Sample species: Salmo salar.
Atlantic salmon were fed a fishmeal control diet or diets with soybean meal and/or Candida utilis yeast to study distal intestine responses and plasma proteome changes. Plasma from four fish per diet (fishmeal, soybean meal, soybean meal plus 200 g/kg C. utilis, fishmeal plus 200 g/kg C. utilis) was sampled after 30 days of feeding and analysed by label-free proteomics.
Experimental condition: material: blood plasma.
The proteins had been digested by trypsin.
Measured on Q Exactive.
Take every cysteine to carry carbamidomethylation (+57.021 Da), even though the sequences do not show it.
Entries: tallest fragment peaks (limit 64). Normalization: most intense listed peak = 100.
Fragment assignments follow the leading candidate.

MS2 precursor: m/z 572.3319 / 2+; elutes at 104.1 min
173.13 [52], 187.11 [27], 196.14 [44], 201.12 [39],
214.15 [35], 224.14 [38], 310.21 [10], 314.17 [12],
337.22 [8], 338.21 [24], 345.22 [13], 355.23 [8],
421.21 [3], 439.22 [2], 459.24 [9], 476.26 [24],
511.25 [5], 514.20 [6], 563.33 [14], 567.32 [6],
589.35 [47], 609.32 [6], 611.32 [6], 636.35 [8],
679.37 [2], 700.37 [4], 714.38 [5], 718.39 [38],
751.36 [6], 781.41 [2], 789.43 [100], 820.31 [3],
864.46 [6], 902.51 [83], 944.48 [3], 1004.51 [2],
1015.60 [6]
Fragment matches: y3 (345.22), y4 (476.26), y5 (589.35), y6 (718.39), y7 (789.43), y8 (902.51), y9 (1015.60), b3 (355.23), y4-NH3 (459.24), b2-H2O (224.14), b3-H2O (337.22), b3-NH3 (338.21), a2 (214.15), precursor-H2O²⁺ (563.33), internal-IAE (314.17)
Suggested sequence: QLIAEIMGLR
P(correct): 99%
PTMs: none | Molecular formula: C50H90N14O14S | Theoretical neutral mass: 1142.6482 Da | Intensity explained: 65% | Cleavages seen: 7 of 9 | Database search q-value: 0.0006 | Source protein: Leucine-rich repeat-containing protein DDB_G0290503 isoform X1 (LOC106569441, A0ABM3CUI0) | Observed mass: 1142.649 Da | Order taken from the database: G8-R10